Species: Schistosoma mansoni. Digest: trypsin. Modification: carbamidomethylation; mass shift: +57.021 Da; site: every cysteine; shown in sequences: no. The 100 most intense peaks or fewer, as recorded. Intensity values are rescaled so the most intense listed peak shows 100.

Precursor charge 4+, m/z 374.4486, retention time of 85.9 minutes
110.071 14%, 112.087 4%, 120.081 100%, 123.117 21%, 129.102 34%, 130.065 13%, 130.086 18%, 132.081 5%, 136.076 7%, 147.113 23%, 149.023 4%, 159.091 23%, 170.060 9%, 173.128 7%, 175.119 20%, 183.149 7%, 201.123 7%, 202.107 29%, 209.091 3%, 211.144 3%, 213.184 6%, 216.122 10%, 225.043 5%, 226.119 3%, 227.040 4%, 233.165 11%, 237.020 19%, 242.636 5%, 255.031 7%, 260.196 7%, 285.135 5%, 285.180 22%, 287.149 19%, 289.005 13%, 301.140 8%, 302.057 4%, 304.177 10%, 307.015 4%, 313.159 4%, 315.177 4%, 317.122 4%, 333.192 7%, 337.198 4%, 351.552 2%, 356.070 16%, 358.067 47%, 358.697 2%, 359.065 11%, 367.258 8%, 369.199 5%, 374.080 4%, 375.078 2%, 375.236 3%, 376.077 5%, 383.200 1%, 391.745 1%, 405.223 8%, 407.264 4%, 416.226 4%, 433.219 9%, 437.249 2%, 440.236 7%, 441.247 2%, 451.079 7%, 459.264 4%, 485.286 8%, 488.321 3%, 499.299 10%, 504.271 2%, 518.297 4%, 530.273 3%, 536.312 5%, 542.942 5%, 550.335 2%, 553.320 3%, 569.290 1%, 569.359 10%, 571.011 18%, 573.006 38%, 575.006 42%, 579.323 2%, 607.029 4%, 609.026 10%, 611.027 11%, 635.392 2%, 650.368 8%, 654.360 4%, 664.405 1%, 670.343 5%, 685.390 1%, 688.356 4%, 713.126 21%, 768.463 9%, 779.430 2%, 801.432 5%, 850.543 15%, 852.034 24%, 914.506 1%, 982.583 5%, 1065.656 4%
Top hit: FREPWDKEFLK
Confidence in the match: 99%
Mods: none | Elemental formula: C72H103N17O18 | Monoisotopic mass: 1493.7667 Da | Error: -0.9 ppm | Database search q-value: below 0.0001 | Protein match: Eh domain containing/past-1-related (A0A3Q0KGY0) | Position in protein: 444-454
Ions assigned:
- Imm-F, 120.081
- y1-H2O, 129.102
- Imm-W, 159.091
- y1, 147.113
- b2-NH3, 287.149
- y1-NH3, 130.086
- b2, 304.177
- b3, 433.219
- a3, 405.223
- y2, 260.196
- y4, 536.312
- Imm-R-NH3, 112.087
- y3, 407.264
- y4-H2O, 518.297
- b4, 530.273
- y6, 779.430
- y5, 664.405